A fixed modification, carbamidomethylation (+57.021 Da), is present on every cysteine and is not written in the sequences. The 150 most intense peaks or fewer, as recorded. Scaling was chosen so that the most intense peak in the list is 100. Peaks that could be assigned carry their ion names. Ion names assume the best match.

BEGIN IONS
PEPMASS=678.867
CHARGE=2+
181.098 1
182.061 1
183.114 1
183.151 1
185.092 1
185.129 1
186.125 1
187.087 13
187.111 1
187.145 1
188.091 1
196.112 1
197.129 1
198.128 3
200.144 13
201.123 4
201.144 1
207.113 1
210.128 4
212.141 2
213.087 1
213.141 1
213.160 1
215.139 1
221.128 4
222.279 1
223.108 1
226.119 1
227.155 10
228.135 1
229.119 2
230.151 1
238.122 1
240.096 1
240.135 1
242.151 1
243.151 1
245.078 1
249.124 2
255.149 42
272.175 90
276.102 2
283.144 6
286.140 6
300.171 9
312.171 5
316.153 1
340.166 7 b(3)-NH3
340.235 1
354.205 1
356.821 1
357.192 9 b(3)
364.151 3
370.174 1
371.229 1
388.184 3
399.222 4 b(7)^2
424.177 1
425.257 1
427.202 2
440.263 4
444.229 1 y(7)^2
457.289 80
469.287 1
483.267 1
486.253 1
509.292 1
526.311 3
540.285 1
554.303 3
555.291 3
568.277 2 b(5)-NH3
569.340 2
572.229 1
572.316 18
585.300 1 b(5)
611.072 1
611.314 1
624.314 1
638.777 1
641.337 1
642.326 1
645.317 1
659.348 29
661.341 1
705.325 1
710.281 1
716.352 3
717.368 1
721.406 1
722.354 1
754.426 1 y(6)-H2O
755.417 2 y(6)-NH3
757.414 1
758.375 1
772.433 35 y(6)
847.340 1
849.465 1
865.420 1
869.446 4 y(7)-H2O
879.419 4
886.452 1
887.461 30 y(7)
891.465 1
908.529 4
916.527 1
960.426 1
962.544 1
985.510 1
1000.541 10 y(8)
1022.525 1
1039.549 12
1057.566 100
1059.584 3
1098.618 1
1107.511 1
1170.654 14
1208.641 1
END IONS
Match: AERLDVLEQQR 90%
Calculated mass: 1355.7157 Da; Bond coverage: 4 of 10; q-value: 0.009; Protein match: Rab effector Noc2 (RPH3AL, Q9UNE2); Position in protein: 62-72; Residues whose order the peaks leave open: A1-R3, V6-L7, E8-R11

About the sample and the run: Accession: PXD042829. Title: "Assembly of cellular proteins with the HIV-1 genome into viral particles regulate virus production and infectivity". The sample is from Homo sapiens. Experimental condition: strain: SupT1; material: whole-cell lysate; dataset: whole-cell proteome. The protease here was trypsin. Mass spectrometer: Q Exactive. The peak lists were processed by MaxQuant, which moves fragments of known charge to their 1+ m/z.